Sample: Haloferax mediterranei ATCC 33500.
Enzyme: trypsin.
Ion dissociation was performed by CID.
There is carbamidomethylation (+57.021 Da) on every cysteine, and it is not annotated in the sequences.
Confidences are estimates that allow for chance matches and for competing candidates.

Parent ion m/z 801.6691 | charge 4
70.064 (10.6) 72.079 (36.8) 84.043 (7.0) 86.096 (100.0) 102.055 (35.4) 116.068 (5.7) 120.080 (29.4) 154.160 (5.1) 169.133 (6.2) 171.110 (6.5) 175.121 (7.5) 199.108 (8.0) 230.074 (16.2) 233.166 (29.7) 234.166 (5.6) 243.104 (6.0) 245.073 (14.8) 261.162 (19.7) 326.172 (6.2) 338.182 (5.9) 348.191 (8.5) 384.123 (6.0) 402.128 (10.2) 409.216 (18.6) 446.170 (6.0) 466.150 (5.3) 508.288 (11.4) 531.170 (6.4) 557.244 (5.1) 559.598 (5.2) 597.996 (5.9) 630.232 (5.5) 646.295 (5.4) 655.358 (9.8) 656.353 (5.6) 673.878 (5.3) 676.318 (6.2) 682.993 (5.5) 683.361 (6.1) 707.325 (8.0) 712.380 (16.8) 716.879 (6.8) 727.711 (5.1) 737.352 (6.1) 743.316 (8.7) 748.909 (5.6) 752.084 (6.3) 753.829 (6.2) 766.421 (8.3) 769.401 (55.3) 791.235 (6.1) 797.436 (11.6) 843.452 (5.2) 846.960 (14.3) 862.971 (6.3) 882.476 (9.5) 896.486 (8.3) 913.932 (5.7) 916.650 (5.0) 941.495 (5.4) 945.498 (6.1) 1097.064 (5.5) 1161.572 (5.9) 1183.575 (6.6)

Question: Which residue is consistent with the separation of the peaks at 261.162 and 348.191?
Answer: Peak-to-peak difference 87.029; matches serine (S), residue mass 87.032.

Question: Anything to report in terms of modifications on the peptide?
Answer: Negative.

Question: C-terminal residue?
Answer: Arginine (R)

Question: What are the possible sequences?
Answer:
1. LFSPLLERPTNPVEVVNDGDELGGFVAYR (prob. 0.99)

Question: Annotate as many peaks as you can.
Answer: y1 = 175.121, y2 = 338.182, y3 = 409.216, y4 = 508.288, y5 = 655.358, y6 = 712.380, y7 = 769.401, y8 = 882.476, y11 = 1183.575, b2 = 261.162, b3 = 348.191, b14(2+) = 797.436, b15(2+) = 846.960, b20(2+) = 1097.064, b21(2+) = 1161.572, a2 = 233.166, int(PT) = 199.108, int(PVE) = 326.172, int(NDGD) = 402.128, P immonium = 70.064, V immonium = 72.079, E-H2O immonium = 84.043, L/I immonium = 86.096, E immonium = 102.055, F immonium = 120.080

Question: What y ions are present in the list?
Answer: y1, y2, y3, y4, y5, y6, y7, y8 and y11.